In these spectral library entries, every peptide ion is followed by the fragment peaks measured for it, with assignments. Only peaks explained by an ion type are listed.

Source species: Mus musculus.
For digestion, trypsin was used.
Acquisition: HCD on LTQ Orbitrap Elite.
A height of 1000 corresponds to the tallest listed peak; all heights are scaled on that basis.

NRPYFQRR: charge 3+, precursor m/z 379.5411
120.081;577 [imm. F]
136.076;146 [imm. Y]
157.108;36 [y1-H2O]
158.092;18 [y1-NH3]
175.119;495 [y1]
233.129;106 [int(PY-CO)]
254.125;313 [b2-NH3]
261.123;55 [int(PY)]
271.152;270 [b2]
289.492;35 [y6³⁺]
295.166;18 [y4-NH3²⁺]
303.677;45 [y4²⁺]
314.191;99 [y2-NH3]
341.526;18 [y7³⁺]
351.178;21 [b3-NH3]
373.537;48 [precursor-H2O³⁺]
373.866;527 [precursor-NH3³⁺]
385.209;128 [y5²⁺]
425.224;275 [y6-NH3²⁺]
433.736;1000 [y6²⁺]
442.253;285 [y3-NH3]
459.279;19 [y3]
481.752;64 [b7²⁺]
503.274;220 [y7-NH3²⁺]
514.244;54 [b4-NH3]
531.268;392 [b4]
589.320;156 [y4-NH3]
650.342;51 [a5]
678.335;73 [b5]
752.385;80 [y5-NH3]
806.401;46 [b6]
Posterior probability: 0.99

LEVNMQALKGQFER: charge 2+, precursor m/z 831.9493
120.083;205 [imm. F]
157.136;315 [int(AL-CO)]
158.094;67 [y1-NH3]
175.122;435 [y1]
185.131;235 [int(AL)]
186.090;88 [int(GQ)]
186.124;60 [int(KG)]
214.122;180 [int(VN)]
215.142;495 [a2]
243.137;1000 [b2]
246.095;81 [int(NM)]
260.110;71 [int(MQ)]
304.165;82 [y2]
342.208;163 [b3]
343.165;87 [int(EVN)]
345.163;52 [int(VNM)]
374.151;78 [int(NMQ)]
445.189;63 [int(NMQA)]
451.236;116 [y3]
456.252;164 [b4]
530.291;71 [y9-NH3²⁺]
538.802;54 [y9²⁺]
579.296;83 [y4]
587.293;105 [b5]
604.325;156 [y10²⁺]
636.319;721 [y5]
652.833;53 [y11-NH3²⁺]
661.348;196 [y11²⁺]
702.369;72 [y12-NH3²⁺]
710.881;374 [y12²⁺]
764.415;484 [y6]
766.896;57 [y13-NH3²⁺]
769.366;68 [b7-NH3]
775.405;135 [y13²⁺]
786.394;62 [b7]
823.436;115 [precursor-NH3²⁺]
877.503;398 [y7]
948.539;629 [y8]
1059.575;124 [y9-NH3]
1076.599;460 [y9]
1207.643;243 [y10]
1304.660;90 [y11-NH3]
1321.688;303 [y11]
1420.747;116 [y12]
Posterior probability: 0.90

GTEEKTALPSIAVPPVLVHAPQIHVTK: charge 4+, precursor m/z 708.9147
129.104;447 [y1-H2O]
147.115;93 [y1]
248.164;77 [y2]
280.170;59 [int(LPS-H2O)]
294.185;103 [int(VPP)]
298.181;71 [int(LPS)]
347.233;64 [y3]
369.218;132 [int(ALPS)]
407.272;124 [int(PPVL)]
484.294;98 [y4]
498.761;89 [b10-H2O²⁺]
506.341;147 [int(PPVLV)]
512.648;143 [y14³⁺]
555.304;126 [b11-H2O²⁺]
569.351;63 [y16³⁺]
717.352;110 [b7]
719.939;91 [y13²⁺]
720.445;110 [y13²⁺ 13C]
768.469;1000 [y14²⁺]
813.409;62 [b8-NH3]
822.497;166 [y7]
830.436;389 [b8]
893.538;115 [y8]
996.514;196 [b10-H2O]
1014.524;189 [b10]
1030.592;145 [y9]
1129.663;64 [y10]
1198.649;91 [b12]
Posterior probability: 0.90

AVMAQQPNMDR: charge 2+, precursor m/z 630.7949
143.118;982 [a2]
171.113;993 [b2]
175.119;814 [y1]
290.145;145 [y2]
302.153;614 [b3]
316.646;125 [y5²⁺]
328.163;164 [int(AQQ)]
331.143;363 [int(MAQ)]
373.190;273 [b4]
421.188;119 [y3]
435.695;164 [y7-H2O²⁺]
501.252;220 [b5]
535.232;109 [y4]
615.253;158 [y5-NH3]
742.327;190 [y6-H2O]
743.314;347 [y6-NH3]
760.338;665 [y6]
871.369;347 [y7-NH3]
888.398;790 [y7]
959.433;1000 [y8]
1090.473;736 [y9]
Posterior probability: 0.99

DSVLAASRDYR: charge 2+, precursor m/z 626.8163
136.076;42 [imm. Y]
158.092;16 [y1-NH3]
175.071;16 [a2]
175.119;113 [y1]
185.165;22 [int(VL-CO)]
203.066;40 [b2]
213.159;14 [int(VL)]
284.123;98 [b3-H2O]
302.134;77 [b3]
321.154;37 [y2-NH3]
338.181;1000 [y2]
415.221;28 [b4]
453.208;12 [y3]
468.243;12 [b5-H2O]
486.256;12 [b5]
525.788;13 [y9²⁺]
569.304;99 [y10²⁺]
609.314;12 [y4]
617.812;33 [precursor-H2O²⁺]
618.307;33 [precursor-NH3²⁺]
679.314;25 [y5-NH3]
750.351;55 [y6-NH3]
767.378;15 [y6]
800.425;100 [b8]
821.387;99 [y7-NH3]
838.417;24 [y7]
897.442;19 [b9-H2O]
898.427;16 [b9-NH3]
915.450;531 [b9]
934.472;55 [y8-NH3]
951.497;13 [y8]
1078.506;14 [b10]
Posterior probability: 0.99

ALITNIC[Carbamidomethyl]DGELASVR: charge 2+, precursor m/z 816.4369
157.136;290 [a2]
175.122;216 [y1]
185.131;527 [b2]
187.147;68 [int(IT-CO)]
197.132;66 [int(IT-H2O)]
199.183;89 [int(LI-CO)]
200.142;105 [int(NI-CO)]
215.142;181 [int(IT)]
216.101;264 [int(TN)]
227.178;50 [int(LI)]
228.137;76 [int(NI)]
274.191;60 [y2]
298.216;145 [b3]
311.175;170 [int(ITN-H2O)]
329.186;223 [int(ITN)]
361.224;179 [y3]
381.255;78 [b4-H2O]
399.267;102 [b4]
432.262;136 [y4]
442.272;35 [int(LITN)]
495.301;59 [b5-H2O]
496.285;115 [b5-NH3]
513.312;79 [b5]
545.349;187 [y5]
609.372;47 [b6-NH3]
626.396;75 [b6]
674.393;39 [y6]
731.415;449 [y7]
846.443;291 [y8]
989.457;56 [y9-NH3]
1006.475;1000 [y9]
1119.561;320 [y10]
1216.577;52 [y11-NH3]
1233.604;340 [y11]
1317.628;53 [y12-NH3]
1334.655;390 [y12]
1447.745;54 [y13]
Posterior probability: 0.90